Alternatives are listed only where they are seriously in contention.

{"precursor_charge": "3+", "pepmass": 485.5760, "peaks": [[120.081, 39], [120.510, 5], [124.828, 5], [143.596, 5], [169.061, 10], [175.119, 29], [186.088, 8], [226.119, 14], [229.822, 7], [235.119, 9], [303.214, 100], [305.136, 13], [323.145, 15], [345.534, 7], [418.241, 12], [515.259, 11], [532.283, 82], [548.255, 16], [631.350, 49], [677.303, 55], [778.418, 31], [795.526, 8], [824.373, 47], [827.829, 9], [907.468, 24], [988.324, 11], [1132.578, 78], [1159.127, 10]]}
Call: GQHPQEFVNDKR
Certainty: almost certain
Close rivals: nothing close
Chemical formula: C62H95N21O20
Error: -0.0 ppm
Explained intensity: 91%
Backbone bonds with an ion: 9 of 11
Protein: ATP-citrate synthase (LOC113505697, A0A7E5WTZ2)
Protein's organism: Trichoplusia ni
Peaks accounted for: {"y1 +R": 175.119, "y2 +K": 303.214, "y3 +D": 418.241, "y4 +N": 532.283, "y5 +V": 631.350, "y6 +F": 778.418, "y7 +E": 907.468, "y9 +PQ": 1132.578, "b2 +GQ": 186.088, "b3 +H": 323.145, "b5 +PQ": 548.255, "b6 +E": 677.303, "b7 +F": 824.373, "y2-NH3++": 143.596, "y4-NH3": 515.259, "b2-NH3": 169.061, "b3-H2O": 305.136, "internal PQ": 226.119, "internal HP": 235.119, "imm. F": 120.081}

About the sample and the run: Species in the dataset: Spodoptera frugiperda and Trichoplusia ni. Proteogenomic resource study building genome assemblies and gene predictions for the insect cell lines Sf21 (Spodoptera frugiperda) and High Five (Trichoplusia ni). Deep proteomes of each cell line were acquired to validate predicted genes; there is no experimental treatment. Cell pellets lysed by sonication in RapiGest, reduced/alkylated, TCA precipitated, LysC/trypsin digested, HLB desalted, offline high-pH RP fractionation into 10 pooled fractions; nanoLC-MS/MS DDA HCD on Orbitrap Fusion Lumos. Recorded for this sample: strain: High Five; material: cells; extract: tryptic peptides, high pH reversed-phase prefractionated; method: MaxQuant Andromeda peak list, HCD FTMS. Enzymatic digestion was performed using trypsin. Where isotope peaks gave a fragment's charge, it was converted to its singly charged m/z.